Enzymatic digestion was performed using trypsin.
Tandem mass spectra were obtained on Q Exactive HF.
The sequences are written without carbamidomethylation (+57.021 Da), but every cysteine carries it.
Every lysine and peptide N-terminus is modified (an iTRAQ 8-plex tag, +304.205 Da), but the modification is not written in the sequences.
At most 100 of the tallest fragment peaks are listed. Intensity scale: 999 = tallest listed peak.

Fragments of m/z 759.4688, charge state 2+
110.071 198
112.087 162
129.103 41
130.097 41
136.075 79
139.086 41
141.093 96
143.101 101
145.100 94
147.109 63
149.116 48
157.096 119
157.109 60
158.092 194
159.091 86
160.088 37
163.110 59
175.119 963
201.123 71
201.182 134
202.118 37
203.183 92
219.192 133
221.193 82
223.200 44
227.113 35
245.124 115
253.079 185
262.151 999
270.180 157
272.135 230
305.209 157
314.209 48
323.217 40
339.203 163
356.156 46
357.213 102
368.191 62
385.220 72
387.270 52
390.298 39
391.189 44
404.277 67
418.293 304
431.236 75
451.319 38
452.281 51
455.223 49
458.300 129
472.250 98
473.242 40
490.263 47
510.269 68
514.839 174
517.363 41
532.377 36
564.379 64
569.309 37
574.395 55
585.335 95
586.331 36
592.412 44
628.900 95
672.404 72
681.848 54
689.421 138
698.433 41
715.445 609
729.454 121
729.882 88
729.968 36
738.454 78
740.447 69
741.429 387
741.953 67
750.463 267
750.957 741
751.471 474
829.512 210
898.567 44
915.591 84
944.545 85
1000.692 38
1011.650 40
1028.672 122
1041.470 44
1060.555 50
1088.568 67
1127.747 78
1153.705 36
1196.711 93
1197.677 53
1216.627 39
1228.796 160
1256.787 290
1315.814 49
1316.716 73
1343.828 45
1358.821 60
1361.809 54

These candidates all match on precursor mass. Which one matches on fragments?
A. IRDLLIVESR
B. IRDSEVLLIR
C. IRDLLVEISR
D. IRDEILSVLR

The answer is A, IRDLLIVESR.

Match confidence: secure, 99%
Ion assignments: 112.087: immonium R-NH3; 157.109: y_1-H2O; 158.092: y_1-NH3; 175.119: y_1; 245.124: y_2-NH3; 262.151: y_2; 272.135: int RD; 385.220: int RDL; 390.298: a_1; 391.189: y_3; 418.293: b_1; 458.300: b_5++; 472.250: y_4-H2O; 473.242: y_4-NH3; 490.263: y_4; 514.839: b_6++; 564.379: b_7++; 574.395: b_2; 585.335: y_5-H2O; 586.331: y_5-NH3; 628.900: b_8++; 672.404: b_9++; 689.421: b_3; 698.433: y_6-H2O; 750.463: prec-H2O++; 750.957: prec-NH3++; 829.512: y_7; 898.567: b_5-NH3; 915.591: b_5; 944.545: y_8; 1011.650: b_6-NH3; 1028.672: b_6; 1127.747: b_7; 1228.796: a_8; 1256.787: b_8; 1343.828: b_9